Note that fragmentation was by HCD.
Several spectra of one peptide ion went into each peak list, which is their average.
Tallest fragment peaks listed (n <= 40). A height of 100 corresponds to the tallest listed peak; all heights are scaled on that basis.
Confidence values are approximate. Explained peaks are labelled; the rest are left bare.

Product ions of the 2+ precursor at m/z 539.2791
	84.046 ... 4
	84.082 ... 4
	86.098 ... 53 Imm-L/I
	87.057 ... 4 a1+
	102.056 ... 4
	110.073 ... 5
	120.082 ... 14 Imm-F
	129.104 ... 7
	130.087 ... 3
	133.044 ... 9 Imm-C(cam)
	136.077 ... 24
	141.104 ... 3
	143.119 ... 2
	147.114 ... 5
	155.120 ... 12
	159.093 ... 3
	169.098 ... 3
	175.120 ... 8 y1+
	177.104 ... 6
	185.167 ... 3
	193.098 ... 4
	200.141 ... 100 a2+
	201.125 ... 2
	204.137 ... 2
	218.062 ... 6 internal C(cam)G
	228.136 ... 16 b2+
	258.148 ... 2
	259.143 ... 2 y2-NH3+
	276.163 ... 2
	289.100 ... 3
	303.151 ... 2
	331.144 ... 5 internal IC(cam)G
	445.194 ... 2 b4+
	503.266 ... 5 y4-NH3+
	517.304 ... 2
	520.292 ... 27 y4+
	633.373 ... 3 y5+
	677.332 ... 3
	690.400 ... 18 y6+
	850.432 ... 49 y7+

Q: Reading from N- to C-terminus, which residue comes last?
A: Arginine (R)

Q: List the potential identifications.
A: (cam)-GIC(cam)GLPFTR
P(correct): 99%